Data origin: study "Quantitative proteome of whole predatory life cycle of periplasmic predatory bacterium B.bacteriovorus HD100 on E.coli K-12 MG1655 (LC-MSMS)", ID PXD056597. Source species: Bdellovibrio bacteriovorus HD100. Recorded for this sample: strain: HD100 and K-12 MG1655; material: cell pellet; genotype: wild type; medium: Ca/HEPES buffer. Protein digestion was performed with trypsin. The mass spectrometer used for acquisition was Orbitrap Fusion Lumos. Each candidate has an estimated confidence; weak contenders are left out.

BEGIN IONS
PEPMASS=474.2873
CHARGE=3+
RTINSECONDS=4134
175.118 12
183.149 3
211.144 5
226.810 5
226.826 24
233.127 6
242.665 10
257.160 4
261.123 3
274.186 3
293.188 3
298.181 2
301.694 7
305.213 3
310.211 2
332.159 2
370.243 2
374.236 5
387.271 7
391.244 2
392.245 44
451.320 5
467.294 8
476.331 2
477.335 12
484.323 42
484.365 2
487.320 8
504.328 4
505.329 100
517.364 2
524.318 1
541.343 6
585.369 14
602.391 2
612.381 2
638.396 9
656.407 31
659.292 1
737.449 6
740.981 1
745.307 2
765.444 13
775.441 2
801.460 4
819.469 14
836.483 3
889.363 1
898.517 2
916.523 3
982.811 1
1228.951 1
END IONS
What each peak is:
y1 +R 175.118
y2 +V 274.186
y3 +L 387.271
y4 +P 484.323
y4 2+ 242.665
y5 +T 585.369
y5 2+ 293.188
y6 +A 656.407
y7 +Y 819.469
y8 +P 916.523
b1 +(tmtpro)-S 392.245
b2 +L 505.329
b4 +PY 765.444
b5 +A 836.483
y2-NH3 257.160
y3-NH3 370.243
y4-NH3 467.294
y6-H2O 638.396
y7-H2O 801.460
y8-H2O 898.517
b2-H2O 487.320
a2 477.335
a4 737.449
internal LP-CO 183.149
internal LP 211.144
internal PY-CO 233.127
internal PY 261.123
internal PLV 310.211
internal PYA 332.159
intact tag 305.213
Match: (tmtpro)-SLPYATPLVR - confident
Molecular formula: C60[13C]7H110N14[15N]2O17
Precursor error: -0.7 ppm
Explained intensity: 82%
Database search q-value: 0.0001
Protein match: PLD phosphodiesterase domain-containing protein (Bd1257, Q6MNJ6)
Residues: 544-553